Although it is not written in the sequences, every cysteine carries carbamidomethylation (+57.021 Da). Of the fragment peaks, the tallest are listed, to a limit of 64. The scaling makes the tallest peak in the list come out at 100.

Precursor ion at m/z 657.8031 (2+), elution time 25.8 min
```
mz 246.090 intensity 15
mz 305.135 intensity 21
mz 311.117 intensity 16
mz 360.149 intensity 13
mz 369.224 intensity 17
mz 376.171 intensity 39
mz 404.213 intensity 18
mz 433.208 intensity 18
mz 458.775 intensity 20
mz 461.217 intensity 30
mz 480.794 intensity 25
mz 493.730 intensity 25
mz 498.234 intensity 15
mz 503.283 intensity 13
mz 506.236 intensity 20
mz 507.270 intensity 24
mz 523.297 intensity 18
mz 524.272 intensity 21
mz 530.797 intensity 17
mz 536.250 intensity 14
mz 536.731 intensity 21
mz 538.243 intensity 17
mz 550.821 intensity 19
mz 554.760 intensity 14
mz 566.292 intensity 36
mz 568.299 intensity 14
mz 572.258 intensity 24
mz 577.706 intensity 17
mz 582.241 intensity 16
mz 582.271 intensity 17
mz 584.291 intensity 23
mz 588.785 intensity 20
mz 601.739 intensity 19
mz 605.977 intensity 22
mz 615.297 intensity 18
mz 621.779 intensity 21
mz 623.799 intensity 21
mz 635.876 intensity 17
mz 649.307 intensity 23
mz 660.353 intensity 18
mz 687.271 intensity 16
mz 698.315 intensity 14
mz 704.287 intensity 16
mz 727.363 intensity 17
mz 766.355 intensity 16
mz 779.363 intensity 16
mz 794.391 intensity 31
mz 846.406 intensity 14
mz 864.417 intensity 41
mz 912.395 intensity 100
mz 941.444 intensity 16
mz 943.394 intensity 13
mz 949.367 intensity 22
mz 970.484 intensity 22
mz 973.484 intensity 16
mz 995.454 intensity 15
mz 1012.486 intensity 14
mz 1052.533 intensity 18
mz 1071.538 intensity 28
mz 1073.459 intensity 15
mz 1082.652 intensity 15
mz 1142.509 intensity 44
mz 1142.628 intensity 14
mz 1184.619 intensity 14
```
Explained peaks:
ion	m/z
y3+ +LDE	376.171
y6+ +HGQ	698.315
y8+ +DV	912.395
y9++ +V	506.236
y10+ +M	1142.509
b10+	1052.533
y7-H2O+	779.363
b9-H2O++	461.217
Call: TAMVDVHGQLDE
Confidence: 98%
Modifications: none
Precursor mass error: -0.4 ppm
Explained intensity: 21%
Bond coverage: 6 of 11
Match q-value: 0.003
Taxon: Caulobacter vibrioides
Measured neutral mass: 1313.592 Da
Order not shown by the fragments: T1-A2, D5-V6, H7-Q9, D11-E12

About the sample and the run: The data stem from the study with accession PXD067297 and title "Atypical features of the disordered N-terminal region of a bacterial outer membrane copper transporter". Species of origin: Caulobacter vibrioides NA1000. Proteolytic enzyme: trypsin. Instrument: timsTOF Pro.